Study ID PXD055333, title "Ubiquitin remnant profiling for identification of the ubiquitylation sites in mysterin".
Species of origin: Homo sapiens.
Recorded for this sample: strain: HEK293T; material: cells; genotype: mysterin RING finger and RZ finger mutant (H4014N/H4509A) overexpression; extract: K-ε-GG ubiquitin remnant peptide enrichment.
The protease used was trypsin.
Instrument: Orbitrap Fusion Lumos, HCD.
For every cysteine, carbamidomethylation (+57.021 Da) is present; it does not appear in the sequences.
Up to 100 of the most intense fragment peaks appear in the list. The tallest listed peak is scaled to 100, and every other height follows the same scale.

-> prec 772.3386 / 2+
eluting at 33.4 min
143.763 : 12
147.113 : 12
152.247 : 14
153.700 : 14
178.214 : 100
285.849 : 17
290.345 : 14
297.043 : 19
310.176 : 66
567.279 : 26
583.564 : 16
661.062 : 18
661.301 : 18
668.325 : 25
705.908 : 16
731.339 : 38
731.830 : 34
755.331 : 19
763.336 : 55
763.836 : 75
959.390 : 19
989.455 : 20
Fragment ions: 763.84 [precursor-NH3^2], 310.18 [y2], 763.34 [precursor-H2O^2], 567.28 [y5], 668.33 [y6], 959.39 [b7-H2O], 147.11 [y1]
Matches: {"QM[+15.9949]NDEK[+114.0429]TAADYK": "90%"}
Formula: C62H98N18O26S; Monoisotopic mass: 1542.6620 Da; Error: +0.4 ppm; Matched intensity: 43%; Bond coverage: 4 of 11; Protein's organism: Homo sapiens; Neutral mass: 1542.663 Da